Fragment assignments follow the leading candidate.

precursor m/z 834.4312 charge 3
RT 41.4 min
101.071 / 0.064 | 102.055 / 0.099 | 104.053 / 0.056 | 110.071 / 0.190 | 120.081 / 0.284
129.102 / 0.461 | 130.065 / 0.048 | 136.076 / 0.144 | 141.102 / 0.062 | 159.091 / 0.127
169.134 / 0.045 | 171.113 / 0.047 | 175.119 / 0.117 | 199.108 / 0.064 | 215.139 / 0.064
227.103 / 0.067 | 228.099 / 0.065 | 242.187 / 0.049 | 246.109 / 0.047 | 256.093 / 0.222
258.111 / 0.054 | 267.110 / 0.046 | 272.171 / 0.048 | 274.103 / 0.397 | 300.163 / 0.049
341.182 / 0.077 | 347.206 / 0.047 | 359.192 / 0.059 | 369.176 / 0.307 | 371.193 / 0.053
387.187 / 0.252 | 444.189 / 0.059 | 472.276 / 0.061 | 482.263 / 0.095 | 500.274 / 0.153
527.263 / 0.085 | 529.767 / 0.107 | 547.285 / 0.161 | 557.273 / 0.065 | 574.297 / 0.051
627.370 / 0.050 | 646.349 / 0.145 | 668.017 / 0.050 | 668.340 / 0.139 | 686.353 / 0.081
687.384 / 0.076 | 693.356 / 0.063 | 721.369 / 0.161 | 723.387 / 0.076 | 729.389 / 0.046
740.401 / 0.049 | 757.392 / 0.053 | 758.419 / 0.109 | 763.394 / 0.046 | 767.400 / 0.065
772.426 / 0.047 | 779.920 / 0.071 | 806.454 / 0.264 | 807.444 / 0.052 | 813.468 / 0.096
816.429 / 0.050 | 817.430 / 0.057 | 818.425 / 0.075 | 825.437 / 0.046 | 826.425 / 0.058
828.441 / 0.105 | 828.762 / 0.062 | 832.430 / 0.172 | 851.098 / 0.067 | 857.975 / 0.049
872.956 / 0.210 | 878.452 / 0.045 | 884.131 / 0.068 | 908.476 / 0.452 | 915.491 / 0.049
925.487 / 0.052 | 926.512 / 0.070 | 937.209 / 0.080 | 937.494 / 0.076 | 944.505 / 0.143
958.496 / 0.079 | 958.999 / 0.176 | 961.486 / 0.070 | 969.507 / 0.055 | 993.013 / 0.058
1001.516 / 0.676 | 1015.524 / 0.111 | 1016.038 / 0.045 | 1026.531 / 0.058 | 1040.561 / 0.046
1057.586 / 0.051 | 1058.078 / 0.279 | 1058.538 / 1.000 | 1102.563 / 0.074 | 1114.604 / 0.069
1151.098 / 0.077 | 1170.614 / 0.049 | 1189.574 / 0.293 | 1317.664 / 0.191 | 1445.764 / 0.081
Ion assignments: y1 at 175.12; y3 at 347.21; y5 at 547.29; y6 at 646.35; y7 at 832.43; y8 at 961.49; y9 at 1058.54; y9++ at 529.77; y10 at 1189.57; y11 at 1317.66; y12 at 1445.76; y12++ at 723.39; y13++ at 779.92; y15++ at 872.96; y16++ at 908.48; y17++ at 1001.52; y19++ at 1114.60; b3 at 274.10; b4 at 387.19; b5 at 500.27; b6 at 686.35; b7 at 757.39; y17-NH3++ at 993.01; b3-H2O at 256.09; b4-H2O at 369.18; b5-H2O at 482.26; b6-H2O at 668.34; b15-H2O++ at 826.43; b17-NH3++ at 969.51; a3 at 246.11; a4 at 359.19; a5 at 472.28; a7 at 729.39; parent-H2O+++ at 828.44; parent-NH3+++ at 828.76; VA internal at 171.11; PE-CO internal at 199.11; TL internal at 215.14; PE internal at 227.10; IK internal at 242.19; AGE internal at 258.11; AGEI internal at 371.19; WAGE internal at 444.19; imm(E) at 102.06; imm(M) at 104.05; imm(W) at 159.09
Best hit: DGTLLWAGEIKKMPEWVAETAR
Confidence: 99%
Modified residues: none
Calculated mass: 2500.2784 Da
Backbone bonds with an ion: 16 of 21
From protein: Redoxin domain protein (Amuc_0260, B2UMF4)
Location: 522-543
Observed mass: 2500.272 Da
Residues whose order the peaks leave open: D1-T3, G8-E9, A18-E19, T20-A21

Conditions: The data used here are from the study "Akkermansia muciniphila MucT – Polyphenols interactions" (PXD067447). Taxonomy: Akkermansia muciniphila ATCC BAA-835. Experimental condition: strain: MucT (ATCC BAA-835); material: cells; medium: basal medium; treatment: vehicle control; time: 21 h. Proteolysis: trypsin. MS instrument: Orbitrap Exploris 480 | fragmentation: HCD.